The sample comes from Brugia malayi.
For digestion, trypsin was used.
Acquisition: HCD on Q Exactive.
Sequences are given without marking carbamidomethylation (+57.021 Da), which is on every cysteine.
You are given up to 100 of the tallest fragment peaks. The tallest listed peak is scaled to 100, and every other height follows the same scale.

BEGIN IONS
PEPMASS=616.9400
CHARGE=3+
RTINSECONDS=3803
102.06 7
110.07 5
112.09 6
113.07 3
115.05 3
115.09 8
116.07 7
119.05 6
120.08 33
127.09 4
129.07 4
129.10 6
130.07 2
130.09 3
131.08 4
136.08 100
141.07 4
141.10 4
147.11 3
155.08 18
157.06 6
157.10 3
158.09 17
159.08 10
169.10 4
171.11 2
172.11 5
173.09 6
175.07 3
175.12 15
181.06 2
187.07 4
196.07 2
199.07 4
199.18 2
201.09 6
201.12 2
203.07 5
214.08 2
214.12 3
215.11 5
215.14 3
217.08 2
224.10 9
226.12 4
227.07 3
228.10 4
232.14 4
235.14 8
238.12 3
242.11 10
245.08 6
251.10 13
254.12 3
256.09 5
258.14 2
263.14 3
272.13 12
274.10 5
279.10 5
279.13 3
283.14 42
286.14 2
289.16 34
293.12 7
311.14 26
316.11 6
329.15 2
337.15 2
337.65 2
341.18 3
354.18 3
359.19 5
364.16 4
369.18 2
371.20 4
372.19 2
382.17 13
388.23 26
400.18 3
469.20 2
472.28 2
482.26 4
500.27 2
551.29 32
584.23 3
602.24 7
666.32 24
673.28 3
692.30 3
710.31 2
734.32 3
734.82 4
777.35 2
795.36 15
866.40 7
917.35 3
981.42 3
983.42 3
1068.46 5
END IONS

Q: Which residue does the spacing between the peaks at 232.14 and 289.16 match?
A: The residue mass of glycine (G) is 57.02, which matches the gap of 57.02.

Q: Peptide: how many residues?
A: 18 amino acid residues.

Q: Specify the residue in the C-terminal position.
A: Arginine, i.e. R.

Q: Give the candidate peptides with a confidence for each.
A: YFAPGSSASDAEDYVGGR [99%]

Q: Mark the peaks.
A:
102.06	imm. E
112.09	imm. R-NH3
115.05	GG internal
120.08	imm. F
127.09	PG-CO internal
129.10	VG-CO internal
131.08	SA-CO internal
136.08	imm. Y
141.07	SA-H2O internal
141.10	AP-CO internal
155.08	PG internal
157.06	SS-H2O internal
157.10	VG internal
158.09	y(1)-NH3
159.08	SA internal
169.10	AP internal
173.09	AE-CO internal
175.07	SS internal
175.12	y(1)
187.07	DA internal
201.09	AE internal
203.07	SD internal
214.12	VGG internal
215.11	y(2)-NH3
217.08	ED-CO internal
224.10	PGS-H2O internal
226.12	APG internal
227.07	ED-H2O internal
232.14	y(2)
235.14	YV-CO internal
242.11	PGS internal
245.08	ED internal
251.10	DY-CO internal
256.09	ASD-H2O internal
263.14	YV internal
272.13	y(3)-NH3
274.10	ASD internal
279.10	DY internal
283.14	a(2)
289.16	y(3)
311.14	b(2)
316.11	DAE internal
329.15	PGSS internal
354.18	a(3)
364.16	b(3)-H2O
371.20	y(4)-NH3
382.17	b(3)
388.23	y(4)
400.18	PGSSA internal
551.29	y(5)
666.32	y(6)
692.30	b(7)-H2O
710.31	b(7)
734.32	y(15)++
734.82	y(15)++ M+1
777.35	y(7)-H2O
795.36	y(7)
866.40	y(8)
981.42	y(9)
983.42	b(10)
1068.46	y(10)

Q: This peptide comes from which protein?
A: Protein disulfide-isomerase A6 homolog (bma-pdi-6, A0A0H5S7C9), residues 232 to 249.